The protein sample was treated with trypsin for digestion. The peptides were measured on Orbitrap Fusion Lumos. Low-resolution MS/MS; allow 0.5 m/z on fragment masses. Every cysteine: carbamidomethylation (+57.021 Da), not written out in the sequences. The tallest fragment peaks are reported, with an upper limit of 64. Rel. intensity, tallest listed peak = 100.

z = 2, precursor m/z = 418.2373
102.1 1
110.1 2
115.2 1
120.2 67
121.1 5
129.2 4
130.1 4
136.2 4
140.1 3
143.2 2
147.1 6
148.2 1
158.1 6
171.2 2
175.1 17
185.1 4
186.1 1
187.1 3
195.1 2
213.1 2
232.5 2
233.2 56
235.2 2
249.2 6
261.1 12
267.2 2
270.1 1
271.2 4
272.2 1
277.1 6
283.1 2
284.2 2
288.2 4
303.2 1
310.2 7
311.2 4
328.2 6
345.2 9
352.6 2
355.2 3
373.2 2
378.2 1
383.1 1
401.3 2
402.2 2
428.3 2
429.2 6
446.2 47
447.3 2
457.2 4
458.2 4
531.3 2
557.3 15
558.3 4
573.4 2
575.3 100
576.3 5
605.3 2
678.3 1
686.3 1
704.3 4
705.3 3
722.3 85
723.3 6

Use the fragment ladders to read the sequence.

Converting the precursor at m/z 418.2373 (2+) to neutral mass gives 834.460 Da.

y ions, from the C-terminus, starting at water plus a proton (19.018):
y1 175.1: +156.1 = R
y2 288.2: +113.1 = L/I
y3 345.2: +57.0 = G
y4 446.2: +101.0 = T
y5 575.3: +129.1 = E
y6 722.3: +147.0 = F
Going from the last y ion to the whole peptide (MH+): 113.2 = L/I

The matching sequence is IFETGLR, which has a calculated mass of 834.460 Da. Caveat: nothing in these steps tells L from I.

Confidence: 0.99
Interpreted peaks:
y1	175.1
y2	288.2
y3	345.2
y4	446.2
y5	575.3
y6	722.3
b2	261.1
y1-17	158.1
y2-17	271.2
y3-17	328.2
y4-17	429.2
y5-18	557.3
y6-18	704.3
a2	233.2
imm F	120.2
y4 iso1	447.3
y5 iso1	576.3
y6 iso1	723.3